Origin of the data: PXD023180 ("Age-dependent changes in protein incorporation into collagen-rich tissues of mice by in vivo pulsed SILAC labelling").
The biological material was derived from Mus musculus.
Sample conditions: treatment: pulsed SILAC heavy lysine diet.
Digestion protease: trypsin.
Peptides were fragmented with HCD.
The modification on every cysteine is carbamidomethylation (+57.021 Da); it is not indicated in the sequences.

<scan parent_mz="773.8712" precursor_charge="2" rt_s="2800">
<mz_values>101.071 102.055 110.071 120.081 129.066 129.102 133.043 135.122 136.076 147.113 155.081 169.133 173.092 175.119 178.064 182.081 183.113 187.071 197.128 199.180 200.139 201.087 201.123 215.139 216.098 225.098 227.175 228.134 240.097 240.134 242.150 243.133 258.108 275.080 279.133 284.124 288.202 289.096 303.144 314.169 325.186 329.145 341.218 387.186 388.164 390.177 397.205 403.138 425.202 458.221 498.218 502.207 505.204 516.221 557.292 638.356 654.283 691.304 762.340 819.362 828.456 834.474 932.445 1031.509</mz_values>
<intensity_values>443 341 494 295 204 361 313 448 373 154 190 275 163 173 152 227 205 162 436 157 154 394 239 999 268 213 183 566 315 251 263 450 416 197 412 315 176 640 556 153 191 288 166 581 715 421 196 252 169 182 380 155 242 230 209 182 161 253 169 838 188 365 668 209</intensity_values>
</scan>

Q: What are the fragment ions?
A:
mz,ion
101.071,imm(Q)
110.071,imm(H)
120.081,imm(F)
133.043,imm(C(cam))
200.139,a2
216.098,int. GAS
228.134,b2
242.150,int. IGA
303.144,y2
341.218,int. QVI
388.164,b3
390.177,y3
403.138,int. NCQ
502.207,int. NCQV
505.204,y4
516.221,b4
691.304,y6
762.340,y7
819.362,y8
932.445,y9
1031.509,y10

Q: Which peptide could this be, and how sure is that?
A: LNCQVIGASVDSHF - 0.99